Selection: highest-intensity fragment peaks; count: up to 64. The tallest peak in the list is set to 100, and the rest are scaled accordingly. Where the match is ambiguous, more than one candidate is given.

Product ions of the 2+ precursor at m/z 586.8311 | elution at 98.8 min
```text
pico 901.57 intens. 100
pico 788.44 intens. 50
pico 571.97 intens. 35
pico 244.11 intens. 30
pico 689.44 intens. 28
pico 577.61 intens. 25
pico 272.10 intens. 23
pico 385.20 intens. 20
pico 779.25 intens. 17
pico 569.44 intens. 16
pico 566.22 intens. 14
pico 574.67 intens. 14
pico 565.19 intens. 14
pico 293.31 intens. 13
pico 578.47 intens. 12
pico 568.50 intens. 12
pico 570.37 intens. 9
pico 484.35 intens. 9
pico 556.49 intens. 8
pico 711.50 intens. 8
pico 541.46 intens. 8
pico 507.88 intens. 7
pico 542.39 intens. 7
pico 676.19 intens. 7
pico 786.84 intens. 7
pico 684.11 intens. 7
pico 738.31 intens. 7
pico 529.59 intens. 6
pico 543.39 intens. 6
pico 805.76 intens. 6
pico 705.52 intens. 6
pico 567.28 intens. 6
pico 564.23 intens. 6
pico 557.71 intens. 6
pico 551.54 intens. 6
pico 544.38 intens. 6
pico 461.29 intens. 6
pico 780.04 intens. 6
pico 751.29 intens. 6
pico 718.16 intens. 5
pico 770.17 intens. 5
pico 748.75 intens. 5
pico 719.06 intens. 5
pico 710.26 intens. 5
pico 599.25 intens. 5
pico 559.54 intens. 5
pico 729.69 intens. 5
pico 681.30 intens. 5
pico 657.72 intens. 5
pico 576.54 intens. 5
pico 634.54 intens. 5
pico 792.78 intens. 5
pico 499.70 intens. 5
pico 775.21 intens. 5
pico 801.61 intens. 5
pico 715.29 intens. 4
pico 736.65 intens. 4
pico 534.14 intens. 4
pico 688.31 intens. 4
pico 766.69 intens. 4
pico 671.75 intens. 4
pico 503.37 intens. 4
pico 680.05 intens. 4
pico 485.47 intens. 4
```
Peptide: [Carbamidomethyl]-TLLVDLDGAAK - 0.80 / something else - 0.20
Peak identities:
* 461.29 = y5
* 689.44 = y7
* 788.44 = y8
* 901.57 = y9
* 272.10 = b2
* 385.20 = b3
* 484.35 = b4
* 599.25 = b5
* 244.11 = a2
* 485.47 = b4 13C

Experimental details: Derived from Bacillus subtilis subsp. subtilis str. 168. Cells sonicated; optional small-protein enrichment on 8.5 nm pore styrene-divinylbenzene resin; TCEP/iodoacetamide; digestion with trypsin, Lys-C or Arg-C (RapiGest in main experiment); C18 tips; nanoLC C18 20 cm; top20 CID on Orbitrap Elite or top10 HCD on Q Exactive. Peptides were produced with trypsin as the protease. The spectra were recorded with CID fragmentation. Fragment tolerance: 0.5 m/z.